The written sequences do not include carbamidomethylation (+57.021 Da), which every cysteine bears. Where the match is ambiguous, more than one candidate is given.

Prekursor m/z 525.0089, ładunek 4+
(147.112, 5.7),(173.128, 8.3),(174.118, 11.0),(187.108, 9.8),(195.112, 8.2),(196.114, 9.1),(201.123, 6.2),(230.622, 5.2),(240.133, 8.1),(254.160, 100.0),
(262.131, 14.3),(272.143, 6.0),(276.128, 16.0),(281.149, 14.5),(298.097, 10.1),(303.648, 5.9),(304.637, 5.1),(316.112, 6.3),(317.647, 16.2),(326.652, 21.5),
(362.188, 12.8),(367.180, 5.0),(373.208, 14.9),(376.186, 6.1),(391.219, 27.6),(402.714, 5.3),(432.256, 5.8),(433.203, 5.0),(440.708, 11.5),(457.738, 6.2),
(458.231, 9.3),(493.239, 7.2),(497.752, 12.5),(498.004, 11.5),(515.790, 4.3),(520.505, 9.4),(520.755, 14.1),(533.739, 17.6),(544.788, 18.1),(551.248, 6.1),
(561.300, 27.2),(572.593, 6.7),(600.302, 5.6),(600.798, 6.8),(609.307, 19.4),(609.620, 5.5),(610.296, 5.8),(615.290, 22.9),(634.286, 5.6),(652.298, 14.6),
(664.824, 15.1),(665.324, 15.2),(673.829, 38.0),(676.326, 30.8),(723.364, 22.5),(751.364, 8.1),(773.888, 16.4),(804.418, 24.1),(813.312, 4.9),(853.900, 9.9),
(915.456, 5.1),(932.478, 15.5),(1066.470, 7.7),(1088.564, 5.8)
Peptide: RPHCTVEEGVQKDEREK
Match probability: 99%
Formula: C85H141N29O31S; Precursor mass error: -0.2 ppm; Protein: Sentrin-specific protease 2 (Senp2, Q91ZX6); Position in protein: 200-216; Species: Mus musculus; Measured neutral mass: 2096.006 Da; Stretches of unproven order: R1-P2, R15-E16
Peaks accounted for: 147.112 y1, 173.128 internal TV-CO, 187.108 b3-H2O^2, 196.114 b3^2, 201.123 internal TV, 254.160 b2, 276.128 b4^2, 281.149 y4^2, 298.097 internal HC, 316.112 internal EEG, 317.647 b5-H2O^2, 326.652 b5^2, 367.180 b6-H2O^2, 373.208 b3-H2O, 376.186 b6^2, 391.219 b3, 402.714 y6^2, 432.256 y3, 440.708 b7^2, 457.738 y7-H2O^2, 458.231 y7-NH3^2, 520.505 prec-H2O^4, 520.755 prec-NH3^4, 533.739 b9^2, 544.788 y9^2, 551.248 b4, 561.300 y4, 600.302 y10-H2O^2, 600.798 y10-NH3^2, 609.307 y10^2, 615.290 y15^3, 634.286 b5-H2O, 652.298 b5, 664.824 y11-H2O^2, 665.324 y11-H2O^2+i, 673.829 y11^2, 676.326 y5, 723.364 y12^2, 751.364 b6, 773.888 y13^2, 804.418 y6, 853.900 y14^2, 915.456 y7-NH3, 932.478 y7, 1066.470 b9, 1088.564 y9

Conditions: Organism(s): Mus musculus. Recorded for this sample: strain: E14TG2a embryonic stem cells; material: nuclear extract; genotype: control (no tagged E2F6); treatment: anti-HA immunoprecipitation. The instrument used was Q Exactive Plus.